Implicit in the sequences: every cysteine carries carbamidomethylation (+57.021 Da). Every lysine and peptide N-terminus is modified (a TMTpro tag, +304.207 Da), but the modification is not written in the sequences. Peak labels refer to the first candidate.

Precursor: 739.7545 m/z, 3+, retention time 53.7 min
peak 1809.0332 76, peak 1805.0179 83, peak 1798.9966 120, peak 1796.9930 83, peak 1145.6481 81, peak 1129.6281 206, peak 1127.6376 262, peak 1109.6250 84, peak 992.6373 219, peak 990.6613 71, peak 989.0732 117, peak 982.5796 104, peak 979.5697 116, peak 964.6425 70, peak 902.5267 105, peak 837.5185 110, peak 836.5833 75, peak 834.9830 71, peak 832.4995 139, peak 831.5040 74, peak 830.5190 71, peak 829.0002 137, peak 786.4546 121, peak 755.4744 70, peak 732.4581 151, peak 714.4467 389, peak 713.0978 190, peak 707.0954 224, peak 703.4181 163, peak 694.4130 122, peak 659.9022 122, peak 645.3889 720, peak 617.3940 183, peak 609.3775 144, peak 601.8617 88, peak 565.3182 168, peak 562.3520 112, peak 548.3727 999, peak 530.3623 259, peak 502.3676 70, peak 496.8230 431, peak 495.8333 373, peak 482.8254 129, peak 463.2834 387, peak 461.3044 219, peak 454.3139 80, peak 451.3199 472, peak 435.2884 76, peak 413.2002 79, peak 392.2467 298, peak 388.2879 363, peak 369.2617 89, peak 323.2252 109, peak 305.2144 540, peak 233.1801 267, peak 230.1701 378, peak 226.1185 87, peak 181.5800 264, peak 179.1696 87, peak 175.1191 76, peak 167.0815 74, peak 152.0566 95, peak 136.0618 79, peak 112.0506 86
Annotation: whole tag = 305.2144, b(1)^2 = 369.2617, y(1) = 451.3199, b(3)^2 = 454.3139, b(4)-98^2 = 495.8333, y(2)-17 = 562.3520, y(7)^2 = 565.3182, p-98^3 = 707.0954, b(10)-98^2 = 834.9830, b(2) = 836.5833, b(4)-98 = 990.6613, y(7) = 1129.6281
Peptide call: KVAT[Phospho]PPNQNQK, probability 99%
Mods: phosphorylation on T4
Error: -3.8 ppm
Intensity explained: 21%
Observed mass: 2216.242 Da
Residues whose order the peaks leave open: P5-Q10

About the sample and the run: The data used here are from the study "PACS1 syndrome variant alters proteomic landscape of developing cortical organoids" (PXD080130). Sampled organism(s): Homo sapiens. Recorded for this sample: material: cortical organoids. The protease used was trypsin. Fragmentation: HCD; instrument: Orbitrap Fusion Lumos.